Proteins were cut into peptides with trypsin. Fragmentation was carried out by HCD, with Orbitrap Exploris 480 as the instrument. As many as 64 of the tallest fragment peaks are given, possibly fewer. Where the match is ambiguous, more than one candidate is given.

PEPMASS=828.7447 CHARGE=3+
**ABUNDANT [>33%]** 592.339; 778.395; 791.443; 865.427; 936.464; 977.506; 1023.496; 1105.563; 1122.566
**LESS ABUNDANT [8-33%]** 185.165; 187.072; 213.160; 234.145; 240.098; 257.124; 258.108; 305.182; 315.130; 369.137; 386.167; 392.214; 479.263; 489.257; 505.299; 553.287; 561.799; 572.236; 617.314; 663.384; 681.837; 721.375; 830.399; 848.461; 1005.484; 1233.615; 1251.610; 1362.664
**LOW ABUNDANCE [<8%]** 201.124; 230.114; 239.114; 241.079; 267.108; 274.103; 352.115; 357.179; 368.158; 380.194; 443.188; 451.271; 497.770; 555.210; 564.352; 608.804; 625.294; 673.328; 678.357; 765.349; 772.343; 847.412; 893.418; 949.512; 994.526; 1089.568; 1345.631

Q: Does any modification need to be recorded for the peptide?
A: No.

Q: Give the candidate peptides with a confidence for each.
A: IVEHLAQGEQQEVSASGESLSASK - 99%

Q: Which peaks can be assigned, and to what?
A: 185.165 (a(2)), 187.072 (internal GE), 201.124 (internal SL), 213.160 (b(2)), 230.114 (internal EQ-CO), 234.145 (y(2)), 239.114 (internal EH-CO), 240.098 (internal EQ-H2O), 257.124 (internal QQ), 258.108 (internal EQ), 267.108 (internal EH), 274.103 (internal SGE), 305.182 (y(3)), 315.130 (internal QGE), 357.179 (internal QEV), 368.158 (internal EQQ-H2O), 380.194 (internal EHL), 386.167 (internal EQQ), 392.214 (y(4)), 443.188 (internal QGEQ), 479.263 (b(4)), 489.257 (b(9)^2+), 505.299 (y(5)), 553.287 (b(10)^2+), 608.804 (b(11)-NH3^2+), 617.314 (b(11)^2+), 663.384 (b(6)), 673.328 (b(12)-NH3^2+), 681.837 (b(12)^2+), 721.375 (y(7)), 778.395 (y(8)), 791.443 (b(7)), 848.461 (b(8)), 865.427 (y(9)), 936.464 (y(10)), 949.512 (a(9)), 977.506 (b(9)), 1005.484 (y(11)-H2O), 1023.496 (y(11)), 1105.563 (b(10)), 1122.566 (y(12)), 1233.615 (b(11)), 1251.610 (y(13)), 1345.631 (b(12)-NH3), 1362.664 (b(12))

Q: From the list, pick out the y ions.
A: y2, y3, y4, y5, y7, y8, y9, y10, y11, y12 and y13.